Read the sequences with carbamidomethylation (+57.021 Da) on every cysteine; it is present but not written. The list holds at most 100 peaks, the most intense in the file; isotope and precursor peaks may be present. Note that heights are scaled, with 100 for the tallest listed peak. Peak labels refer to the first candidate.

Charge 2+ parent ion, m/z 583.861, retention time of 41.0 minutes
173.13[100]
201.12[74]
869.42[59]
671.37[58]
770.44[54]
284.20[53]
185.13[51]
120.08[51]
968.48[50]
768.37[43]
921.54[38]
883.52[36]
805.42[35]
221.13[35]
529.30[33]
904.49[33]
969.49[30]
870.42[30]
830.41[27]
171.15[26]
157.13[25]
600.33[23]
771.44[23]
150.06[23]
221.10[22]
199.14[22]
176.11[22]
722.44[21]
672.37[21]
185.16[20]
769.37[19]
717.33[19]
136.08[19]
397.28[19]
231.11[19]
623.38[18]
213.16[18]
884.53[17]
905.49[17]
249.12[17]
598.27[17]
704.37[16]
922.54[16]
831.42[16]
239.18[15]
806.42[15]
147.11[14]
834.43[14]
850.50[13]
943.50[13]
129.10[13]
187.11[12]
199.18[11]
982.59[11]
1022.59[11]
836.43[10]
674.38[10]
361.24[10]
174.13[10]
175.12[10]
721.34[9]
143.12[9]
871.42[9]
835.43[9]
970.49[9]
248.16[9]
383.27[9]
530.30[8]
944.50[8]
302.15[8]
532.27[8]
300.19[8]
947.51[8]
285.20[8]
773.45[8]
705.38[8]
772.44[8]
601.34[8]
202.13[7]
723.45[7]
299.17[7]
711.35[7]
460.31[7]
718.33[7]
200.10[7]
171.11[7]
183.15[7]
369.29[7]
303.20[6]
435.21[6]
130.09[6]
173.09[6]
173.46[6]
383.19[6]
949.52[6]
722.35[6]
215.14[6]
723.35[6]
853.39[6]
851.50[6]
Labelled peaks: 147.11 [y1] | 303.20 [y3] | 529.30 [y5] | 600.33 [y6] | 671.37 [y7] | 770.44 [y8] | 883.52 [y9] | 982.59 [y10] | 185.13 [b2] | 284.20 [b3] | 397.28 [b4] | 921.54 [b10] | 129.10 [y1-H2O] | 130.09 [y1-NH3] | 157.13 [a2] | 369.29 [a4] | 383.19 [int PEGV] | 383.27 [int AVLV] | 285.20 [b3 iso1] | 530.30 [y5 iso1] | 601.34 [y6 iso1] | 672.37 [y7 iso1] | 771.44 [y8 iso1] | 772.44 [y8 iso2] | 884.53 [y9 iso1] | 922.54 [b10 iso1]
ID: LAVLVAAPEGVK (confidence 99%)
Mods: none
Calculated monoisotopic mass: 1165.7071 Da
Precursor neutral mass: 1165.707 Da
Residues the ladder does not order: L1-A2, P8-E9
Further peaks fit a co-eluting peptide: TVVTGIEM[Oxidation]FR, charge 2, m/z 584.81; its peaks: 175.12 [y1] | 201.12 [b2] | 300.19 [b3] | 598.27 [y4] | 711.35 [y5] | 768.37 [y6] | 869.42 [y7] | 968.48 [y8]

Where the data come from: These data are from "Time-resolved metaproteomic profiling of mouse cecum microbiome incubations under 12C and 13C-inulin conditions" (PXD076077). The digestion used trypsin. The fragmentation method was HCD, and the measurements were made on Orbitrap Fusion.